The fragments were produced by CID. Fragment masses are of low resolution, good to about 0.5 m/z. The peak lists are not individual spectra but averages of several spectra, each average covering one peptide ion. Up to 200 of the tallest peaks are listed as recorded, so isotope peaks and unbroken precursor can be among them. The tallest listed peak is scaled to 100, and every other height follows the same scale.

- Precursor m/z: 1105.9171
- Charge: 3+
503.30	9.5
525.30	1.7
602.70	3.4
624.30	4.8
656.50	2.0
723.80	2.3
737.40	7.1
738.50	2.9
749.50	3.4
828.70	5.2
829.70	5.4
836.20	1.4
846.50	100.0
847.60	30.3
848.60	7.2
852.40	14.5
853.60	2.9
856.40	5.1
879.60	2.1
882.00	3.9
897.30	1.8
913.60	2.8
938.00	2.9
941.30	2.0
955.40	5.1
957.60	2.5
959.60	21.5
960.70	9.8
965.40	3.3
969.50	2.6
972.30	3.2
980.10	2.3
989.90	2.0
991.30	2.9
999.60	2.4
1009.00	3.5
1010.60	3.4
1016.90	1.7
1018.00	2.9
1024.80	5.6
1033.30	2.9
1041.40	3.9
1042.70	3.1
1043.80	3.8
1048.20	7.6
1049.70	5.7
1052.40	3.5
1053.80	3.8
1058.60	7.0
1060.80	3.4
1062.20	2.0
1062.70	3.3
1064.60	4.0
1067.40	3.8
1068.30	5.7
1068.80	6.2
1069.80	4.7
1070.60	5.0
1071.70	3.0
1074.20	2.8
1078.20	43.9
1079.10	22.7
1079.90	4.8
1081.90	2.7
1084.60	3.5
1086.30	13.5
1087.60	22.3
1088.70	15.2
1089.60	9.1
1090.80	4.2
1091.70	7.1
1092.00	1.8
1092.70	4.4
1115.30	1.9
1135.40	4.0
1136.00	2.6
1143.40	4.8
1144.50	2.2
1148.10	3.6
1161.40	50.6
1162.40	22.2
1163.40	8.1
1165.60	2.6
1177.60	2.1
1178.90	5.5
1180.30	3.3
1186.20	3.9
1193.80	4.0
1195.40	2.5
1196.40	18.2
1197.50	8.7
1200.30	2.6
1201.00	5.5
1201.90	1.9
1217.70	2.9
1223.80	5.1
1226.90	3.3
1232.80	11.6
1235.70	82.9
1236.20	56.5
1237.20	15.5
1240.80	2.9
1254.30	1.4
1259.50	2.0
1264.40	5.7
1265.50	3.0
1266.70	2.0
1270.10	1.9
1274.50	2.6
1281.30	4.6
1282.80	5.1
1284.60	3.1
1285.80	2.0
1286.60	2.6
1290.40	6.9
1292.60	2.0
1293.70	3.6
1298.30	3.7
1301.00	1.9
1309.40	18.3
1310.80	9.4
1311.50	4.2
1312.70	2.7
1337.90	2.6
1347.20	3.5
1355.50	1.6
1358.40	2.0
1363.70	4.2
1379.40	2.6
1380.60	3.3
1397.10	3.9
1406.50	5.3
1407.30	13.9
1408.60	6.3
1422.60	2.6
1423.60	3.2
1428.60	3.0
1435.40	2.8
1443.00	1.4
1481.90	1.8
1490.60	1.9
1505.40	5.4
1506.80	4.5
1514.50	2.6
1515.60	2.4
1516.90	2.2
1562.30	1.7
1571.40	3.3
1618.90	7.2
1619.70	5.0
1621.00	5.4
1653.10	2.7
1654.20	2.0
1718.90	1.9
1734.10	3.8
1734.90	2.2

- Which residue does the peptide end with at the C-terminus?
  Arginine (R)

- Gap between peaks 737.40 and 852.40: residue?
  Measured gap 115.00 versus residue mass 115.03: a match to aspartate (D).

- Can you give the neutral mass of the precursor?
  Taking the proton mass 1.00728 off the m/z and then multiplying by 3 gives 3314.729 Da.

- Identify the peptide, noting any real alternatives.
  1. YDVM(+15.99)VLDPVIPC(+57.02)GELVAEVLQIPFVNTLR | high, 99%

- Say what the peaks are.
  * 503.30 = y4
* 624.30 = b5
* 737.40 = b6
* 738.50 = b6 isotope
* 749.50 = y6
* 846.50 = y7
* 847.60 = y7 isotope
* 852.40 = b7
* 853.60 = b7 isotope
* 959.60 = y8
* 960.70 = y8 isotope
* 1078.20 = y19^2
* 1087.60 = y9
* 1088.70 = y9 isotope
* 1161.40 = b10
* 1162.40 = b10 isotope
* 1232.80 = y22^2
* 1235.70 = b22^2
* 1407.30 = b25^2

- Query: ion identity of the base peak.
  What appears at m/z 846.50 is y7, namely the last 7 residues (PFVNTLR), charge 1+.

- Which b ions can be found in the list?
  b5, b6, b7, b10, b22 and b25.

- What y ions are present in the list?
  y4, y6, y7, y8, y9, y19 and y22.

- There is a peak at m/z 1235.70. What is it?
  The identity of the m/z 1235.70 peak is b22^2: the first 22 residues (YDVMVLDPVIPCGELVAEVLQI), charge 2+.